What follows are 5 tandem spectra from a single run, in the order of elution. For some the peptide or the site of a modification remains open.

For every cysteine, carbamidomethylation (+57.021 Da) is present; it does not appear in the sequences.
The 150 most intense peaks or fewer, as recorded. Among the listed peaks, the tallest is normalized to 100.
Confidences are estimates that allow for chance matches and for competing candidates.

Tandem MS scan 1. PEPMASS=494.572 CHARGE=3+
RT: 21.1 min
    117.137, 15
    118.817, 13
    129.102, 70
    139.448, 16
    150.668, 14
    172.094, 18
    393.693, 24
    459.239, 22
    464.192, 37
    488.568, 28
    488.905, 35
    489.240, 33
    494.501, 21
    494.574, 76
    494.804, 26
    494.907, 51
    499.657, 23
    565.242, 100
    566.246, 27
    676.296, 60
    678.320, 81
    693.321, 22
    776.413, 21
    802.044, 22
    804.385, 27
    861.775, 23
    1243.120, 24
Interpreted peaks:
464.192 y3 +CER
565.242 y4 +T
678.320 y5 +L
676.296 b5
804.385 b6 +K
459.239 b7 2+ +L
393.693 b6-H2O 2+
488.568 parent-H2O 3+
488.905 parent-NH3 3+
494.574 parent 3+
489.240 parent-NH3 3+ 13C
494.907 parent 3+ 13C
566.246 y4 13C
Top hit: QREMMKLTCER 90%

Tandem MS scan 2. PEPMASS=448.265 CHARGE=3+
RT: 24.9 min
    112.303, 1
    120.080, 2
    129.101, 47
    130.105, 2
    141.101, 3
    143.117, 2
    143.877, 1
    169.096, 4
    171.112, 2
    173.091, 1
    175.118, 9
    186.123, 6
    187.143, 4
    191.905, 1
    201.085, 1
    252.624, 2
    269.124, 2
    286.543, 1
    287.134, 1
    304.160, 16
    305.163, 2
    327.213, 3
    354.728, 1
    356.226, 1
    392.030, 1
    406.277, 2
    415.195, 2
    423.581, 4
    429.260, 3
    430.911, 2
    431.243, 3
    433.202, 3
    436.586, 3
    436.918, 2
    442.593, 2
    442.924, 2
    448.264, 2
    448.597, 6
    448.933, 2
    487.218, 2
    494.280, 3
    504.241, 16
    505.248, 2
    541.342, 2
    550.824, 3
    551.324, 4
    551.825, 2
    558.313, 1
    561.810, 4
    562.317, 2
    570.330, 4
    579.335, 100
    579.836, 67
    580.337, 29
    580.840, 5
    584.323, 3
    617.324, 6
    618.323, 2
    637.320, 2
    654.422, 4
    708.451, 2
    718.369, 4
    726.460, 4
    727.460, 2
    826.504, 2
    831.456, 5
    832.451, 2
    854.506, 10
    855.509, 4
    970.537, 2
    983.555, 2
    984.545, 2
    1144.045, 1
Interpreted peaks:
175.118 y1 +R
304.160 y2 +E
433.202 y3 +E
504.241 y4 +A
252.624 y4 2+
617.324 y5 +I
718.369 y6 +T
831.456 y7 +L
494.280 y8 2+ +R
550.824 y9 2+ +I
579.335 y10 2+ +G
186.123 b2 +GK
356.226 b4 +GI
726.460 b7 +RLT
287.134 y2-NH3
415.195 y3-H2O
487.218 y4-NH3
970.537 y8-NH3
570.330 y10-H2O 2+
169.096 b2-NH3
708.451 b7-H2O
354.728 b7-H2O 2+
442.593 parent-NH3 3+
448.264 parent 3+
143.117 int(GI-CO)
171.112 int(GI)
173.091 int(AE-CO)
201.085 int(AE)
327.213 int(GIR)
305.163 y2 13C
442.924 parent-NH3 3+ 13C
505.248 y4 13C
551.324 y9 2+ 13C
551.825 y9 2+ 13C2
579.836 y10 2+ 13C
580.337 y10 2+ 13C2
580.840 y10 2+ 13C3
618.323 y5 13C
727.460 b7 13C
Top hit: GKGIRLTIAEER 99%

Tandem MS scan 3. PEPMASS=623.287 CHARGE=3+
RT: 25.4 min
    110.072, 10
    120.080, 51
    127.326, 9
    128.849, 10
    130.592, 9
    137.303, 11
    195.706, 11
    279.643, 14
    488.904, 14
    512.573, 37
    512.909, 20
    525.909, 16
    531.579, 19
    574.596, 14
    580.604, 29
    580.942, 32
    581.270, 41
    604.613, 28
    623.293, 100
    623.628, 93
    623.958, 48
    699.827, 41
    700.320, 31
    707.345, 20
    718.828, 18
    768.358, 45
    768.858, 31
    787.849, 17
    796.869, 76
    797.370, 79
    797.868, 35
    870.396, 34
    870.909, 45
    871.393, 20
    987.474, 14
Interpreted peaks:
707.345 y6
699.827 y11 2+
768.358 y12 2+ +H
796.869 y13 2+ +G
531.579 y13 3+
870.396 y14 2+ +F
580.604 y14 3+
581.270 b10 2+
718.828 b13 2+ +GAF
787.849 y13-H2O 2+
623.293 parent 3+
110.072 imm(H)
120.080 imm(F)
580.942 y14 3+ 13C
623.628 parent 3+ 13C
623.958 parent 3+ 13C2
768.858 y12 2+ 13C
797.370 y13 2+ 13C
797.868 y13 2+ 13C2
Top hit: GAFGHERYENGAFQER 90%

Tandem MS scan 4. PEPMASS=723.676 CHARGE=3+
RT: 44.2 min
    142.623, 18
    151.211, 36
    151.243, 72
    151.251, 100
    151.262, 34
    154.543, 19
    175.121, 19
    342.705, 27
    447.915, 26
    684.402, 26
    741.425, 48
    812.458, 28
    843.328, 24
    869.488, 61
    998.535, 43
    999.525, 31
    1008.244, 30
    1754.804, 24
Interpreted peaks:
175.121 y1 +R
684.402 y6
342.705 y6 2+
741.425 y7 +G
812.458 y8 +A
869.488 y9 +G
998.535 y10 +E
Top hit: GCPRAWDQEAEGAGPELGLR 90%

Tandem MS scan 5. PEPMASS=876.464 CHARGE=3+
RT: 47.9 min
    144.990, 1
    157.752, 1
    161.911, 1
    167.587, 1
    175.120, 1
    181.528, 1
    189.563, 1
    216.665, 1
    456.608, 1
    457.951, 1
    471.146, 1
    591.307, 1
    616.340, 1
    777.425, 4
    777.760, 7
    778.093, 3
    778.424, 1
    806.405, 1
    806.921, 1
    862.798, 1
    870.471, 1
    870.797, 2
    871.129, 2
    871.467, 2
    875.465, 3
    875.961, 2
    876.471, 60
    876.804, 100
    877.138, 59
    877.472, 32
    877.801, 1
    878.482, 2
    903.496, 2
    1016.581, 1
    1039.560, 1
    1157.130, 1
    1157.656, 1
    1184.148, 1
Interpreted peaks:
175.120 y1 +R
616.340 y6
903.496 y9 +SLS
1016.581 y10 +I
777.425 y21 3+
1157.130 y21-NH3 2+
870.471 parent-H2O 3+
870.797 parent-NH3 3+
876.471 parent 3+
777.760 y21 3+ 13C
778.093 y21 3+ 13C2
778.424 y21 3+ 13C3
871.129 parent-NH3 3+ 13C
871.467 parent-NH3 3+ 13C2
876.804 parent 3+ 13C
877.138 parent 3+ 13C2
877.472 parent 3+ 13C3
Top hit: APEPRVIDREGVYEISLSPTGVSR 60%; else something unlisted 40%

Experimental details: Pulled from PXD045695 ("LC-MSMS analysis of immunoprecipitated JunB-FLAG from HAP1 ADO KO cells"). Taxon: Homo sapiens. Experimental condition: strain: HAP1; material: cells; genotype: ADO knockout, transfected with JUNB-FLAG plasmid; health: chronic myelogenous leukemia derived cell line; treatment: non-targeting control siRNA; dose: 25 nM siRNA; medium: IMDM; extract: JUNB-FLAG immunoprecipitation (Flag-Trap), Arg-C digest. MS instrument: Orbitrap Eclipse | fragmentation: HCD.